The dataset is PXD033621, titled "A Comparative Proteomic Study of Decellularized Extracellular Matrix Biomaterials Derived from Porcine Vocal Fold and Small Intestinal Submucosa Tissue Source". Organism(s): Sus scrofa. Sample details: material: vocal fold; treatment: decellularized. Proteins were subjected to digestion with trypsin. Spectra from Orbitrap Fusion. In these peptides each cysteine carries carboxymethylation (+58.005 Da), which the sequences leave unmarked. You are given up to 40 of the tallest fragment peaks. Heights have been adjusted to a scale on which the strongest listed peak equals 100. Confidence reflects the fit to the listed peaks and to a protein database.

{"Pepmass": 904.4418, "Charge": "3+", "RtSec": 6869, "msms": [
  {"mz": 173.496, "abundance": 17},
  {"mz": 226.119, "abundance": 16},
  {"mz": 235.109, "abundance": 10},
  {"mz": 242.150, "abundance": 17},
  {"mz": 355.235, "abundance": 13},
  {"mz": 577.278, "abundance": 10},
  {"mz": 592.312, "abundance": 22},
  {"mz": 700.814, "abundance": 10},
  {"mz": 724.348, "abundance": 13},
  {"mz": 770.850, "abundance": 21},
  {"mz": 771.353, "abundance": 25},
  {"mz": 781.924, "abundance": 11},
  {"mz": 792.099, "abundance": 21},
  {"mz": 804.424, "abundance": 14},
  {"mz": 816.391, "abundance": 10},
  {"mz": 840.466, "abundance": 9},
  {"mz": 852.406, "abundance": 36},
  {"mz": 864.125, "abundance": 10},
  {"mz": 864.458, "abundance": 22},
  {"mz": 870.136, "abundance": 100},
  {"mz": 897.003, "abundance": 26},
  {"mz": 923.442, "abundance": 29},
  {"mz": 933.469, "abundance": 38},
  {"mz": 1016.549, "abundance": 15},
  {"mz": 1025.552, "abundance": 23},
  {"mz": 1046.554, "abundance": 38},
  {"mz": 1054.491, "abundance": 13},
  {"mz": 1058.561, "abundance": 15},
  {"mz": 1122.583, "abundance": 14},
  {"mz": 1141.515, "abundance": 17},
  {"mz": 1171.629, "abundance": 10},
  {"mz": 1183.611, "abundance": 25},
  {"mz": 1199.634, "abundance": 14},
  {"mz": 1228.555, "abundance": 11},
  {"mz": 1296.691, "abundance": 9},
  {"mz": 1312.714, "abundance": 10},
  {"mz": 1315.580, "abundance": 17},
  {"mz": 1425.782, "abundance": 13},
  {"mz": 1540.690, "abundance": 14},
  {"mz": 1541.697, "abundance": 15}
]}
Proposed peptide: IQIVSFSGEPLPQSSSMAGAFSWER
Confidence in the match: 99%
Could also be: none
Monoisotopic mass: 2710.3061 Da
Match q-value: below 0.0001
Stretches of unproven order: I1-Q2, V4-P10, P12-Q13, G19-A20, S22-R25
Peaks accounted for: 242.15 -> b2 | 355.24 -> b3 | 577.28 -> y4 | 724.35 -> y5 | 770.85 -> y14 2+ | 771.35 -> y14 2+ isotope | 852.41 -> y7 | 923.44 -> y8 | 1054.49 -> y9 | 1058.56 -> b10 | 1141.52 -> y10 | 1171.63 -> b11 | 1228.56 -> y11 | 1315.58 -> y12 | 1540.69 -> y14 | 1541.70 -> y14 isotope